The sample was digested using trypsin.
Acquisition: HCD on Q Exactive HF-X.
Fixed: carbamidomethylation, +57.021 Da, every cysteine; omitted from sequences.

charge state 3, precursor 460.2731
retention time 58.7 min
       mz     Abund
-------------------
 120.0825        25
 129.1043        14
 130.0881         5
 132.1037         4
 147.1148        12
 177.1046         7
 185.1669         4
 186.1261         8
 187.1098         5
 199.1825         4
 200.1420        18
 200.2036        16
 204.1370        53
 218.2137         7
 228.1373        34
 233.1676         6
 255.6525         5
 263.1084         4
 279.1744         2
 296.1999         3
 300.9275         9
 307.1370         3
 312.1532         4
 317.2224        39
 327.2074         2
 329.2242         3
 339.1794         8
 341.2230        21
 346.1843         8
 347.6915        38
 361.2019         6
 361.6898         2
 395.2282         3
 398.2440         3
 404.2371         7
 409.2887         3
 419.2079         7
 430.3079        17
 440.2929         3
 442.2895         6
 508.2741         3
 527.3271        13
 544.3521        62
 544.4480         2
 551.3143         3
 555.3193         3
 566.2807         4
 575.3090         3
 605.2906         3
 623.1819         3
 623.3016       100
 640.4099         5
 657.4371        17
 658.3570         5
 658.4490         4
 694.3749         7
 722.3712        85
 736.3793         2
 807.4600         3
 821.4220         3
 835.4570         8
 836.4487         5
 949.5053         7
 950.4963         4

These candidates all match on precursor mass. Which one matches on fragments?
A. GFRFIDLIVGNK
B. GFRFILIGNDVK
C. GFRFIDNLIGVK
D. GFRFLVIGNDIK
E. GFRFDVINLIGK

Pick E, GFRFDVINLIGK. Matched b and y ions by option: 4 for A, 3 for B, 4 for C, 3 for D and 15 for E.

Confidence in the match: 99%
Ion assignments:
mz,ion
120.08,immonium F
129.10,y(1)-H2O+
130.09,y(1)-NH3+
147.11,y(1)+
177.10,a(2)+
186.13,y(2)-H2O+
187.11,y(2)-NH3+
200.14,internal IN-CO
204.14,y(2)+
228.14,internal IN
263.11,internal FD
312.15,b(5)++
317.22,y(3)+
327.21,internal VIN
329.22,y(6)++
341.22,internal INL
361.20,b(3)+
361.69,b(6)++
398.24,internal NLIG
419.21,internal RFD
430.31,y(4)+
440.29,internal VINL
508.27,b(4)+
527.33,y(5)-NH3+
544.35,y(5)+
566.28,internal FRFD
605.29,b(5)-H2O+
623.30,b(5)+
640.41,y(6)-NH3+
657.44,y(6)+
694.37,a(6)+
722.37,b(6)+
807.46,a(7)+
835.46,b(7)+
949.51,b(8)+